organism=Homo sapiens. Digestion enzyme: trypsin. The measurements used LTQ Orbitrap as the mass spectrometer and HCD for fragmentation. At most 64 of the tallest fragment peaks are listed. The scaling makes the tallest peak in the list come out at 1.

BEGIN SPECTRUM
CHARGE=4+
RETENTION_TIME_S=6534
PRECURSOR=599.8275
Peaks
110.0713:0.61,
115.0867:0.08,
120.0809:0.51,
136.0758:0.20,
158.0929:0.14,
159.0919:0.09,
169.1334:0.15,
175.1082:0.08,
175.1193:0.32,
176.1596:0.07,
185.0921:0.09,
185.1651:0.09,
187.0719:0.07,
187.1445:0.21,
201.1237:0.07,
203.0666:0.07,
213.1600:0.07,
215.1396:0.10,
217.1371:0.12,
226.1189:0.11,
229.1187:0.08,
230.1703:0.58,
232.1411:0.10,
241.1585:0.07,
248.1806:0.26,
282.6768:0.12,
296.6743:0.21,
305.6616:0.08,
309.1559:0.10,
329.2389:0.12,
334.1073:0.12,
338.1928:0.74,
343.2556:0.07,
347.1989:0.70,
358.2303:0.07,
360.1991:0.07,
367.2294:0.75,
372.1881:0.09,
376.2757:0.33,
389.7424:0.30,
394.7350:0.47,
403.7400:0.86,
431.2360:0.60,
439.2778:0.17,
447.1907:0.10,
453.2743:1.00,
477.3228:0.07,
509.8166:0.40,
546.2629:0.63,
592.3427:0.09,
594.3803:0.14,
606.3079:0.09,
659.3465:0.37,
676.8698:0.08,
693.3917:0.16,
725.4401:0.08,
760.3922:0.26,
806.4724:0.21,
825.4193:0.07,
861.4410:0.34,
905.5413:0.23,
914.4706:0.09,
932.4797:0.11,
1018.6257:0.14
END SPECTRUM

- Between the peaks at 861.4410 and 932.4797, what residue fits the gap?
  The step is 71.0387; alanine (A) has residue mass 71.0371 and matches it.

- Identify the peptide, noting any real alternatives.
  [TMT6plex]-HPQTIVLMSDLATTLDAQGR
Conf.: 0.99

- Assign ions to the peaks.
  - b6++, 453.2743
- b5++, 403.7400
- b1, 367.2294
- b4-H2O++, 338.1928
- b4++, 347.1989
- y5, 546.2629
- Imm-H, 110.0713
- y4, 431.2360
- intact tag, 230.1703
- b5-H2O++, 394.7350
- b7++, 509.8166
- y6, 659.3465
- y8, 861.4410
- y1, 175.1193
- y7, 760.3922
- b6, 905.5413
- b3++, 296.6743
- b5, 806.4724
- internal TI-CO, 187.1445
- b4, 693.3917
- y1-NH3, 158.0929
- b7, 1018.6257
- internal MSD, 334.1073
- y9, 932.4797
- internal PQ, 226.1189
- internal LMSD, 447.1907
- internal TI, 215.1396
- y2, 232.1411
- internal IV-CO, 185.1651
- y7-NH3++, 372.1881
- y9-H2O, 914.4706
- b3, 592.3427
- internal DL, 229.1187
- y3, 360.1991
- internal DL-CO, 201.1237
- internal IV, 213.1600
- internal DA, 187.0719
- internal SD, 203.0666

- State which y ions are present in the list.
  y1, y2, y3, y4, y5, y6, y7, y8 and y9.

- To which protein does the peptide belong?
  Tetratricopeptide repeat protein 19, mitochondrial (TTC19, Q6DKK2), residues 275 to 294.

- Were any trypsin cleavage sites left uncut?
  None.

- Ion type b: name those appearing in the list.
  b1, b3, b4, b5, b6 and b7.